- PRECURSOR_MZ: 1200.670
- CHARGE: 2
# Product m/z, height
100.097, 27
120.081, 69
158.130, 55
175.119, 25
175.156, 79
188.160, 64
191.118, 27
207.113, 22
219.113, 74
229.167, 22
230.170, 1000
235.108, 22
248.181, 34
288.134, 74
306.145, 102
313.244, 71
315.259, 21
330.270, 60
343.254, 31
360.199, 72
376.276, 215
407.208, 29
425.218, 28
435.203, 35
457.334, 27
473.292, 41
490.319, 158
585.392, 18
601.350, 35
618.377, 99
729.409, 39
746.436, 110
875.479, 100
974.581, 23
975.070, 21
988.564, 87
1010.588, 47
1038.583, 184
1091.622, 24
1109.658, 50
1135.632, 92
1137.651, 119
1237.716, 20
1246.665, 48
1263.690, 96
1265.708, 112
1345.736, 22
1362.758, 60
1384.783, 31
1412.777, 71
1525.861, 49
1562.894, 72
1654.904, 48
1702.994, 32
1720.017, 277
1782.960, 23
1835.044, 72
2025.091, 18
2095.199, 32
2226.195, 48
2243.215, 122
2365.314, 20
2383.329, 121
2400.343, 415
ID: FASFIDK(tmt)VQFLEQQNK(tmt)
Posterior probability: 99%
Modified residues: a TMT 6/10/11-plex tag on K7 and a TMT 6/10/11-plex tag on K16 | Elemental formula: C106[13C]8H176N24[15N]2O30 | Calculated mass: 2399.3255 Da | Share of listed intensity explained: 80% | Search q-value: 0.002 | Protein: Keratin, type II cytoskeletal 4 (KRT4, P19013) | Taxon: Homo sapiens | Precursor neutral mass: 2399.325 Da | Order taken from the database: F1-A2, F4-I5
Peak assignments:
  376.276 y1
  490.319 y2
  618.377 y3
  746.436 y4
  875.479 y5
  988.564 y6
  1135.632 y7
  1263.690 y8
  1362.758 y9
  1720.017 y10
  1835.044 y11
  2095.199 y13
  1091.622 y14++
  219.113 b2
  306.145 b3
  1038.583 b7
  1137.651 b8
  1265.708 b9
  1412.777 b10
  1525.861 b11
  1654.904 b12
  1782.960 b13
  473.292 y2-NH3
  601.350 y3-NH3
  729.409 y4-NH3
  1246.665 y8-NH3
  1345.736 y9-NH3
  1702.994 y10-NH3
  288.134 b3-H2O
  435.203 b4-H2O
  191.118 a2
  1010.588 a7
  1109.658 a8
  1237.716 a9
  1384.783 a10
  2400.343 prec
  207.113 int SF-CO
  235.108 int SF
  457.334 int K(tmt)V
  585.392 int K(tmt)VQ
  120.081 F immonium
  230.170 whole tag

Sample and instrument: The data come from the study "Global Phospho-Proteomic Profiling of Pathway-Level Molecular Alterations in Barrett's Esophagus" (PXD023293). The sample was sourced from Homo sapiens. Digested with trypsin. Mass spectrometer used: Q Exactive HF-X. Where isotope peaks gave a fragment's charge, it was converted to its singly charged m/z.